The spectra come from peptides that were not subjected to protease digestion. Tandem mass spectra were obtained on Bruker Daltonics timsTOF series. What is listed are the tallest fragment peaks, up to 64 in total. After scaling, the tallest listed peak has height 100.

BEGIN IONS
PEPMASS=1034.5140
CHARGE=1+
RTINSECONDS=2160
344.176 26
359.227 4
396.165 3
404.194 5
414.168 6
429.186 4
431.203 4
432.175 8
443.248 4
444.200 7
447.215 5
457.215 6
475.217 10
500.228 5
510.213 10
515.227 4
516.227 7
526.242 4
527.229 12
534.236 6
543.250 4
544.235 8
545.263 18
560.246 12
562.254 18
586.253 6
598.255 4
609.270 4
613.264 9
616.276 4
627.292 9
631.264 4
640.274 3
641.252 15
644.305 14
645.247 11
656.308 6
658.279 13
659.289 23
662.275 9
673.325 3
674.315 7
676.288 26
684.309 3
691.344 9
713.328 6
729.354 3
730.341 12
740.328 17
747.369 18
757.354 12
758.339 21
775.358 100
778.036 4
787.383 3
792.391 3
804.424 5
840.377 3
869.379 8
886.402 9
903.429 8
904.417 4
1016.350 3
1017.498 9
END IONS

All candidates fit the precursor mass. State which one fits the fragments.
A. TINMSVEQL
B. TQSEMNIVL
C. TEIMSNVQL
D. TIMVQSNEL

Choice C (TEIMSNVQL).

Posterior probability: 0.99
Peak annotations: 775.358 (b7) | 344.176 (b3) | 676.288 (b6) | 659.289 (b6-NH3) | 758.339 (b7-NH3) | 562.254 (b5) | 747.369 (a7) | 658.279 (b6-H2O) | 757.354 (b7-H2O) | 475.217 (b4) | 1017.498 (precursor-NH3) | 691.344 (y6) | 886.402 (b8-NH3) | 903.429 (b8) | 544.235 (b5-H2O) | 674.315 (y6-NH3) | 457.215 (b4-H2O) | 804.424 (y7) | 359.227 (y3) | 904.417 (b8 isotope) | 787.383 (y7-NH3) | 673.325 (y6-H2O)